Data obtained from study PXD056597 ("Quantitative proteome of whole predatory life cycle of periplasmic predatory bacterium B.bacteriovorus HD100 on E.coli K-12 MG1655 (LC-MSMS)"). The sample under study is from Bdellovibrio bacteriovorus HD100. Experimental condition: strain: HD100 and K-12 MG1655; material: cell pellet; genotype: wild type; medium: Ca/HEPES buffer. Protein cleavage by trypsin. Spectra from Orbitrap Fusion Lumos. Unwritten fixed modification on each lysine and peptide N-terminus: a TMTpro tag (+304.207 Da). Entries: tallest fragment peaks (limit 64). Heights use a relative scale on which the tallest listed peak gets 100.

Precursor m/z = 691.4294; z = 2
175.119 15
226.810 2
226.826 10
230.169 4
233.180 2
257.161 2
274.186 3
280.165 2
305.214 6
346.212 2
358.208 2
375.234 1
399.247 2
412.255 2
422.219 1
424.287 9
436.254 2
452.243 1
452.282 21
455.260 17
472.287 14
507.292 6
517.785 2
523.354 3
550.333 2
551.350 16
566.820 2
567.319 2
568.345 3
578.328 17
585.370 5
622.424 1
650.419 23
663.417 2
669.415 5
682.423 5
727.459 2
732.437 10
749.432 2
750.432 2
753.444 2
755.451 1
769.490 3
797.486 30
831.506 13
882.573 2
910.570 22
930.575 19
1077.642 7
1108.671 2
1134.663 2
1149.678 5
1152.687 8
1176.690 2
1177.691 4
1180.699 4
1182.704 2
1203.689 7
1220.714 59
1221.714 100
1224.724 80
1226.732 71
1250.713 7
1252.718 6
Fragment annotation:
175.12	y1 +R
274.19	y2 +V
375.23	y3 +T
472.29	y4 +P
585.37	y5 +L
732.44	y6 +F
831.51	y7 +V
930.58	y8 +V
452.28	b1 +F
551.35	b2 +V
650.42	b3 +V
797.49	b4 +F
910.57	b5 +L
1108.67	b7 +PT
257.16	y2-NH3
358.21	y3-NH3
455.26	y4-NH3
568.35	y5-NH3
424.29	a1
523.35	a2
622.42	a3
769.49	a4
882.57	a5
682.42	p-H2O++
346.21	internal VVF
305.21	tag ion
Best match: FVVFLPTVR
Confidence: 99%
Elemental formula: C62[13C]7H109N13[15N]2O14; Theoretical neutral mass: 1380.8454 Da; Share of listed intensity explained: 36%; Cleavages seen: 8 of 8; From protein: Ribonuclease G (cafA, Q6MGS1); Residues: 144-152; Order not shown by the fragments: none